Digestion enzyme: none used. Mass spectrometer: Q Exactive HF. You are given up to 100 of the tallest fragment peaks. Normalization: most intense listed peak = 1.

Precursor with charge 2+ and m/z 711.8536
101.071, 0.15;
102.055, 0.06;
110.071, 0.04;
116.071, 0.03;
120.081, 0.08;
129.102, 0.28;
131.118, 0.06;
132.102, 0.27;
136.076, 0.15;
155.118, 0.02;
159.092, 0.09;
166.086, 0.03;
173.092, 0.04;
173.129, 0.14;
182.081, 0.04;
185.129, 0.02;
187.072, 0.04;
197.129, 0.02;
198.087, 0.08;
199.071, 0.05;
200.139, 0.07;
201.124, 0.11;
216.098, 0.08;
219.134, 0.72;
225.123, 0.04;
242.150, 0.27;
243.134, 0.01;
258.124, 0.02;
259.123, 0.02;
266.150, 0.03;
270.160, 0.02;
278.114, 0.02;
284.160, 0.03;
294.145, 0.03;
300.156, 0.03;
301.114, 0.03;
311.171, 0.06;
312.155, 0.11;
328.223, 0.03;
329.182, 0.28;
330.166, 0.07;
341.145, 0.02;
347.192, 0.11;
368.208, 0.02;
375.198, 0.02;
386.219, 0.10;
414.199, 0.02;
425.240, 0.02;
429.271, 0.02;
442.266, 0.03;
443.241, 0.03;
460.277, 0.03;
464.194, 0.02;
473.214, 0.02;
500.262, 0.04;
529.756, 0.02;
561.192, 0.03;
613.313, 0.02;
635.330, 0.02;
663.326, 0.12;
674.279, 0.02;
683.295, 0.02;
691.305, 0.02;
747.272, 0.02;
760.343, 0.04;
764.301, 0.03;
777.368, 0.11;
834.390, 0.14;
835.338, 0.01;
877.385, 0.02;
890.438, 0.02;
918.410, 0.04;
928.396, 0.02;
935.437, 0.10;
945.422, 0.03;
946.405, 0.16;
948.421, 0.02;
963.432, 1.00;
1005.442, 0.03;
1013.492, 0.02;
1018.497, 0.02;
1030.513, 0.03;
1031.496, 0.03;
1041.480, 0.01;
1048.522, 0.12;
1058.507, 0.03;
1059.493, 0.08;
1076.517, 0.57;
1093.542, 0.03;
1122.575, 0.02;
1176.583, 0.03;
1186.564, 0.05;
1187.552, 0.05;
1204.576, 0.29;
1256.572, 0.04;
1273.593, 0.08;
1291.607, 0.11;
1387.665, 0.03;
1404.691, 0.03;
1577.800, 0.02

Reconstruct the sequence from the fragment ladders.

Precursor m/z = 711.8536, charge = 2+, neutral mass = 1421.693 Da.

y ions: C-terminus first, starting mass water plus a proton (19.018):
y1 132.102: +113.084 = L/I
y2 219.134: +87.032 = S
y3 347.192: +128.058 = Q
y4 460.277: +113.085 = L/I
Going from the last y ion to the whole peptide (MH+): 962.42 = residues left unassigned

Series: b; read from: N-terminus; start: a proton (1.007):
b2 200.139: +199.132 = a gap, perhaps A + K
b3 386.219: +186.080 = W
b4 443.241: +57.022 = G
b5 500.262: +57.021 = G
b6 663.326: +163.064 = Y
b7 777.368: +114.042 = N
b8 834.390: +57.022 = G
b9 963.432: +129.042 = E
b10 1076.517: +113.085 = L/I
b11 1204.576: +128.059 = Q
b12 1291.607: +87.031 = S
From the last b ion up to MH+ less water: 113.08 = L/I

That gives [199.132]WGGYNGELQSL; these steps do not settle the rest. Mass does not tell L from I, so L stands for either.

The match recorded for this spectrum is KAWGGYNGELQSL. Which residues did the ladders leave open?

199.132 Da is KA, whose residues add up to 199.132.
The whole peptide comes to 1421.694 Da, against 1421.693 measured.

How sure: very strong, 99%
Peak labels: 132.10: y1+ | 219.13: y2+ | 347.19: y3+ | 460.28: y4+ | 200.14: b2+ | 386.22: b3+ | 443.24: b4+ | 500.26: b5+ | 663.33: b6+ | 777.37: b7+ | 834.39: b8+ | 963.43: b9+ | 1076.52: b10+ | 1204.58: b11+ | 1291.61: b12+ | 201.12: y2-H2O+ | 329.18: y3-H2O+ | 330.17: y3-NH3+ | 442.27: y4-H2O+ | 368.21: b3-H2O+ | 760.34: b7-NH3+ | 945.42: b9-H2O+ | 946.41: b9-NH3+ | 473.21: b9-H2O++ | 1058.51: b10-H2O+ | 1059.49: b10-NH3+ | 529.76: b10-H2O++ | 1186.56: b11-H2O+ | 1187.55: b11-NH3+ | 1273.59: b12-H2O+ | 635.33: a6+ | 935.44: a9+ | 1048.52: a10+ | 1176.58: a11+ | 187.07: internal GE | 198.09: internal QS-H2O | 216.10: internal QS | 225.12: internal EL-H2O | 242.15: internal LQ | 243.13: internal EL | 258.12: internal AW | 278.11: internal YN | 300.16: internal GEL | 301.11: internal NGE | 414.20: internal NGEL | 464.19: internal WGGY | 101.07: imm. Q | 102.06: imm. E | 136.08: imm. Y | 159.09: imm. W